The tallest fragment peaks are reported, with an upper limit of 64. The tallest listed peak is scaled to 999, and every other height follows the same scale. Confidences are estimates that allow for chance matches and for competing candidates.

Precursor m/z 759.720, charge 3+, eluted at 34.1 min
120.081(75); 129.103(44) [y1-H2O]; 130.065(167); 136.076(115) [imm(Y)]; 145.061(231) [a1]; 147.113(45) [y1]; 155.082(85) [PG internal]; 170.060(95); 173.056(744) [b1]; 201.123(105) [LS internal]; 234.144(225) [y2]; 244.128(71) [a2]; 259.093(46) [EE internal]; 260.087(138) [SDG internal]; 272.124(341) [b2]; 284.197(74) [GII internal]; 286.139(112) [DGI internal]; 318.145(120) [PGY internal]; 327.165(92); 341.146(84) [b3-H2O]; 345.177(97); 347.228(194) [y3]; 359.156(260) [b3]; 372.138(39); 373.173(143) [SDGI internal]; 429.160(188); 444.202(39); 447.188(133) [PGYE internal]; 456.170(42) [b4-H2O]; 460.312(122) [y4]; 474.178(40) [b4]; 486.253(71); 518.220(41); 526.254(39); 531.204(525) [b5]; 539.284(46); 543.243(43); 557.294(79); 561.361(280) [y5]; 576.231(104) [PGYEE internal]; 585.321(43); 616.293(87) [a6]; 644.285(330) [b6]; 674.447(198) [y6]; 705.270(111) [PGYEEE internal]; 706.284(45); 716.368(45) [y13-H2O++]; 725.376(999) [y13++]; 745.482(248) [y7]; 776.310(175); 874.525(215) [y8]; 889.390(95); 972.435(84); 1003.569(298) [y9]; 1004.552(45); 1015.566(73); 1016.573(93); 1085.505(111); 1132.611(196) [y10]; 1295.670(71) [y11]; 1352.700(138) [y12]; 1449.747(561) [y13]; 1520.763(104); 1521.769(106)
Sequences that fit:
#1 [Carbamyl]-EVSDGIIAPGYEEEALTILSK (99%)
Formula: C100H161N23O37
Intensity explained: 79%
Organism: Homo sapiens
Precursor neutral mass: 2276.138 Da

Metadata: The sample was taken from Homo sapiens. Conditions of this sample: run type: fraction series; strain: HEK293; material: cells; fraction: 02. The digest was prepared with trypsin. MS2 fragmentation method: HCD.